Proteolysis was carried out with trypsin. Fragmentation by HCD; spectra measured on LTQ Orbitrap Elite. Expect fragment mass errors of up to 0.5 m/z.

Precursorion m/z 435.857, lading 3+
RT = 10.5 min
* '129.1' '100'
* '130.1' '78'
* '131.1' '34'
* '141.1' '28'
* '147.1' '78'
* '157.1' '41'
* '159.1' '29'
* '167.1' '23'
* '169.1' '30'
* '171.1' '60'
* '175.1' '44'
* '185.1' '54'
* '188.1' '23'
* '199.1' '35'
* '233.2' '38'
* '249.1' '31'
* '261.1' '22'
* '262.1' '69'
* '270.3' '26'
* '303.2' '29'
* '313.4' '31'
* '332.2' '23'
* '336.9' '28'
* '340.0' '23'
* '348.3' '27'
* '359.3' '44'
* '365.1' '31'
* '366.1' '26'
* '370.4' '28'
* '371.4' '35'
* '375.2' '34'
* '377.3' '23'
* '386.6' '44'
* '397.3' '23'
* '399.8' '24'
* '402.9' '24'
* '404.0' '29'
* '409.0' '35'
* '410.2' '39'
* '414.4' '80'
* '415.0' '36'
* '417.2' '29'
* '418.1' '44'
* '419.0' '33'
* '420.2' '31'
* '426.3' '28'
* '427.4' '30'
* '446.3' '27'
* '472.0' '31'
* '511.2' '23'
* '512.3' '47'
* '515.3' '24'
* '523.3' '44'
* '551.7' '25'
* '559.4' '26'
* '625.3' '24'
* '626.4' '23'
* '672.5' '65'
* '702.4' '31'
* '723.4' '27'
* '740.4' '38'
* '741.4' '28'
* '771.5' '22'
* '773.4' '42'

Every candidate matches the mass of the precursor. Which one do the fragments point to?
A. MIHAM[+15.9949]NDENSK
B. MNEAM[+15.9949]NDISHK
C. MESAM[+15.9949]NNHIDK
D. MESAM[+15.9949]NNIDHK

C, which is MESAM[+15.9949]NNHIDK. Matches (b and y ions) = 5 for A, 4 for B, 14 for C and 10 for D.

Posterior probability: 90%
Other contenders: M[+15.9949]ESAMNNHIDK - 10%
Peak identities (top candidate): y1-H2O at 129.1, y1 at 147.1, y2 at 262.1, y4 at 512.3, y6 at 740.4, a2 at 233.2, y3 at 375.2, y3^2 at 188.1, b2 at 261.1